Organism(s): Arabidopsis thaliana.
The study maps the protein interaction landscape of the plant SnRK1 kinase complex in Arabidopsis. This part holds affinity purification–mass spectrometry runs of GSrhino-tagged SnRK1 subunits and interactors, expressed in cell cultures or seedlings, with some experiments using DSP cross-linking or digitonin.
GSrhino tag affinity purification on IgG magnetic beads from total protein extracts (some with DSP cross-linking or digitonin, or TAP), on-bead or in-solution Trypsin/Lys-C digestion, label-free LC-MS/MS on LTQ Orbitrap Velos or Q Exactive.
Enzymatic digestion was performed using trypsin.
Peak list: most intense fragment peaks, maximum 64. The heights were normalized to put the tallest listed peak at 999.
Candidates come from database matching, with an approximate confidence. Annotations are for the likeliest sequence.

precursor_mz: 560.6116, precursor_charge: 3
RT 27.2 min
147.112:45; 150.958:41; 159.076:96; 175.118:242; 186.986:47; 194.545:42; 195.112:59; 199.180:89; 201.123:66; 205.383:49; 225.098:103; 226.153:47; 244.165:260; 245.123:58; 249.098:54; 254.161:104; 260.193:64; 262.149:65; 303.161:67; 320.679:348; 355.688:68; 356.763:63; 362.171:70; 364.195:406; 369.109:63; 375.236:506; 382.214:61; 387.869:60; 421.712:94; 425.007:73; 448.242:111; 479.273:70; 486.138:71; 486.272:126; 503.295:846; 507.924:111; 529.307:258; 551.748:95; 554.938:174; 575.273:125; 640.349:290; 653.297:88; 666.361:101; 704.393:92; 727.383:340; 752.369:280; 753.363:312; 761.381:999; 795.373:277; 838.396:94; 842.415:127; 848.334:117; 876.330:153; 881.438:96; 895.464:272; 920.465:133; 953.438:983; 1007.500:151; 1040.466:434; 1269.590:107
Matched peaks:
ion	m/z
y(1) +R	175.118
y(2) +S	262.149
y(3) +L	375.236
y(4) +Q	503.295
y(5) +H	640.349
y(5)++	320.679
y(6) +S	727.383
y(6)++	364.195
y(7) +D	842.415
y(7)++	421.712
y(13)++	761.381
y(13)+++	507.924
b(2) +SA	159.076
b(9)	953.438
b(10) +S	1040.466
b(12)++ +HQ	653.297
b(14)++ +LS	753.363
y(2)-NH3	245.123
y(4)-NH3	486.272
y(6)-NH3++	355.688
y(13)-H2O++	752.369
precursor-NH3+++	554.938
int LS	201.123
int SH	225.098
int PR	254.161
int PRPQ	479.273
Best candidate: SAPRPQSNDSHQLSR, probability 99%
Mods: none
Precursor mass error: -0.3 ppm
Intensity explained: 68%
Cleavages seen: 8 of 14
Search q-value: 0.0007
Precursor neutral mass: 1678.813 Da
Termini: one end was not made by the enzyme
Residues whose order the peaks leave open: S1-A2, P3-N8